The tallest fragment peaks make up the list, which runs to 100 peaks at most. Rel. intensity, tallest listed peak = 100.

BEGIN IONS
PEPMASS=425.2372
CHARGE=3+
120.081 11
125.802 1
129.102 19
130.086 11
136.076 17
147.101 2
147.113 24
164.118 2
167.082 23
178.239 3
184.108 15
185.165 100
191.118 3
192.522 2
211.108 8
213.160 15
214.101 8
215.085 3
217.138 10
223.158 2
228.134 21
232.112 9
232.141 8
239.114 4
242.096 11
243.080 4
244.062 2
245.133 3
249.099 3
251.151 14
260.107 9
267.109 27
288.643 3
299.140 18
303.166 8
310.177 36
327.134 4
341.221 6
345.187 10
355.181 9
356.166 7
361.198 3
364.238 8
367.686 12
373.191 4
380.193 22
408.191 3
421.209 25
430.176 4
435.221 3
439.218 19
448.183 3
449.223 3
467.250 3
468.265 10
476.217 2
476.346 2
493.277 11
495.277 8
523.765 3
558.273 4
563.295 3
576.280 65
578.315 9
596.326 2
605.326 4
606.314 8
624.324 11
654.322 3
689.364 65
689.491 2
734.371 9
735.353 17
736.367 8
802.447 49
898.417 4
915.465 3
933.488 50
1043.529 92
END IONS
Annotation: 147.113 is y(1)+ +K | 310.177 is y(2)+ +Y | 439.218 is y(3)+ +E | 576.280 is y(4)+ +H | 288.643 is y(4)++ | 689.364 is y(5)+ +L | 345.187 is y(5)++ | 802.447 is y(6)+ +I | 933.488 is y(7)+ +M | 467.250 is y(7)++ | 213.160 is b(2)+ +LV | 341.221 is b(3)+ +Q | 129.102 is y(1)-H2O+ | 130.086 is y(1)-NH3+ | 421.209 is y(3)-H2O+ | 211.108 is y(3)-H2O++ | 558.273 is y(4)-H2O+ | 1043.529 is y(8)-H2O+ | 185.165 is a(2)+ | 217.138 is int MI-CO | 223.158 is int LH-CO | 228.134 is int VQ | 232.112 is int QM-CO | 239.114 is int HE-CO | 245.133 is int MI | 249.099 is int HE-H2O | 251.151 is int LH | 260.107 is int QM | 267.109 is int HE | 364.238 is int ILH | 373.191 is int QMI | 380.193 is int LHE | 430.176 is int HEY | 493.277 is int ILHE | 495.277 is int MILH | 136.076 is imm(Y)
Match: LVQMILHEYK [99%]
Modified residues: none; Mass error: -0.2 ppm; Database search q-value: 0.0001; Order not shown by the fragments: L1-V2

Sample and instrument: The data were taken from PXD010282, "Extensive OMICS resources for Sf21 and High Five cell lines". The study covers Spodoptera frugiperda and Trichoplusia ni. Conditions of this sample: strain: High Five; material: cells; extract: tryptic peptides, high pH reversed-phase prefractionated; method: MaxQuant Andromeda peak list, HCD FTMS. Protease: trypsin. Processing: isotope clusters collapsed and converted to charge 1; other peaks left as measured.